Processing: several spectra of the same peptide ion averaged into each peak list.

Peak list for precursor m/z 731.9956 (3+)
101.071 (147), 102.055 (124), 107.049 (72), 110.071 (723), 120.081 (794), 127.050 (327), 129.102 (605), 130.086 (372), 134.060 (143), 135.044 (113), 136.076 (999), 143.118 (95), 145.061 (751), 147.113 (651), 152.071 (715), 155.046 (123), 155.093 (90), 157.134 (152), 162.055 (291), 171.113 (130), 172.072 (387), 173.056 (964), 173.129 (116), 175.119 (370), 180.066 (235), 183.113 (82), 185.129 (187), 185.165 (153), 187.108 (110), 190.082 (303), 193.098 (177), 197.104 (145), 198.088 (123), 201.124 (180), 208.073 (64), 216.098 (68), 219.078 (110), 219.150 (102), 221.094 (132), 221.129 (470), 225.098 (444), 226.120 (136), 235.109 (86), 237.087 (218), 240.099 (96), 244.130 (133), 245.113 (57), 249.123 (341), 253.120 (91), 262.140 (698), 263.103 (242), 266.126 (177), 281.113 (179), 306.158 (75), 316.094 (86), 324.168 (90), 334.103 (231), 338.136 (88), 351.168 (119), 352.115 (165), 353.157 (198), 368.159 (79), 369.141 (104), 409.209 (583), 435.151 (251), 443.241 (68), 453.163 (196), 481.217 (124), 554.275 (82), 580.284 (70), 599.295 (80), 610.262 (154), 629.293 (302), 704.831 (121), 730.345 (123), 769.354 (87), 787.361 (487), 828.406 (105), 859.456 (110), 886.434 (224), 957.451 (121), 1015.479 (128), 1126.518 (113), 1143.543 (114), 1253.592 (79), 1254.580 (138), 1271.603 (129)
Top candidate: DGY(+15.99)TFVSHQQEVGTGYFDK (firm)
Modified residues: oxidation on Y3
Bonds covered: 14 of 18
Protein's organism: Escherichia coli
Stretches of unproven order: D1-G2, F5-S7, G15-Y16
Ion assignments:
147.113 → y1 +K
262.140 → y2 +D
409.209 → y3 +F
629.293 → y5 +GY
730.345 → y6 +T
787.361 → y7 +G
886.434 → y8 +V
1015.479 → y9 +E
1143.543 → y10 +Q
1271.603 → y11 +Q
704.831 → y12++ +H
173.056 → b2 +DG
352.115 → b3 +Y(+15.99)
453.163 → b4 +T
129.102 → y1-H2O
130.086 → y1-NH3
244.130 → y2-H2O
245.113 → y2-NH3
769.354 → y7-H2O
1126.518 → y10-NH3
1253.592 → y11-H2O
1254.580 → y11-NH3
155.046 → b2-H2O
334.103 → b3-H2O
435.151 → b4-H2O
145.061 → a2
187.108 → VS internal
193.098 → GY-CO internal
197.104 → SH-CO internal
198.088 → GTG-H2O internal
216.098 → GTG internal
221.094 → GY internal
221.129 → TF-CO internal
225.098 → SH internal
235.109 → FD-CO internal
237.087 → GY(+15.99) internal
249.123 → TF internal
253.120 → Y(+15.99)T-CO internal
263.103 → FD internal
266.126 → HQ internal
281.113 → Y(+15.99)T internal
306.158 → VSH-H2O internal
324.168 → VSH internal
338.136 → GY(+15.99)T internal
353.157 → SHQ internal
368.159 → GYF internal
481.217 → SHQQ internal
101.071 → Q immonium
102.055 → E immonium
110.071 → H immonium
120.081 → F immonium
136.076 → Y immonium

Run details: The sample analysed here came from Escherichia coli. Fragmentation: HCD.